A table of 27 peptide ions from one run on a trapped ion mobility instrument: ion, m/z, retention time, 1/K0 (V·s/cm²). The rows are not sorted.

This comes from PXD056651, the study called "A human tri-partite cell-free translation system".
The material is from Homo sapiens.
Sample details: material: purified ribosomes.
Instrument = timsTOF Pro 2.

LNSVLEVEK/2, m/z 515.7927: 45.3 min, 1/K0 0.859
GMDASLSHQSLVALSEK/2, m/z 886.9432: 60.7 min, 1/K0 1.151
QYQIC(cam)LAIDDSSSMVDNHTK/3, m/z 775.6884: 71.2 min, 1/K0 1.011
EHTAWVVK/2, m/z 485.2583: 25.8 min, 1/K0 0.819
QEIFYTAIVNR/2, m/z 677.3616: 71.8 min, 1/K0 0.989
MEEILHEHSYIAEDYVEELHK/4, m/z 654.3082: 67.7 min, 1/K0 0.916
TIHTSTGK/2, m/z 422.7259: 5.4 min, 1/K0 0.746
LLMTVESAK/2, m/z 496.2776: 45.5 min, 1/K0 0.817
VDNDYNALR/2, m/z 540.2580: 28.3 min, 1/K0 0.846
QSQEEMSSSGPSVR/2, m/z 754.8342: 20.9 min, 1/K0 0.975
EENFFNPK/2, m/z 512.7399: 44.5 min, 1/K0 0.816
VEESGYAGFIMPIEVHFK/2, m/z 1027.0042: 96.4 min, 1/K0 1.217
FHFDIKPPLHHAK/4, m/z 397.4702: 42.9 min, 1/K0 0.743
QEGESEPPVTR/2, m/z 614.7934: 18.0 min, 1/K0 0.876
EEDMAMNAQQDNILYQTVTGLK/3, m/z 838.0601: 95.1 min, 1/K0 1.002
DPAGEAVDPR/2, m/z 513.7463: 21.2 min, 1/K0 0.851
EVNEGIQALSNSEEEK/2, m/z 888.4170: 46.3 min, 1/K0 1.066
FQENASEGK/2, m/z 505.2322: 10.6 min, 1/K0 0.857
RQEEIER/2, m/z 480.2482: 8.8 min, 1/K0 0.809
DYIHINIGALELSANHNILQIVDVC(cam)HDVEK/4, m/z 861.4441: 104.0 min, 1/K0 1.093
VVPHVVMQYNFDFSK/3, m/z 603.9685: 76.4 min, 1/K0 0.827
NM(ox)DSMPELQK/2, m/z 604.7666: 33.5 min, 1/K0 0.880
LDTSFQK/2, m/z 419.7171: 53.5 min, 1/K0 0.743
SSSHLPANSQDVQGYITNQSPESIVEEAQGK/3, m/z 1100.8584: 76.2 min, 1/K0 1.079
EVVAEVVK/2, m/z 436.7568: 34.1 min, 1/K0 0.827
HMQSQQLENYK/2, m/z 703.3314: 19.1 min, 1/K0 0.954
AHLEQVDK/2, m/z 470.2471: 10.2 min, 1/K0 0.761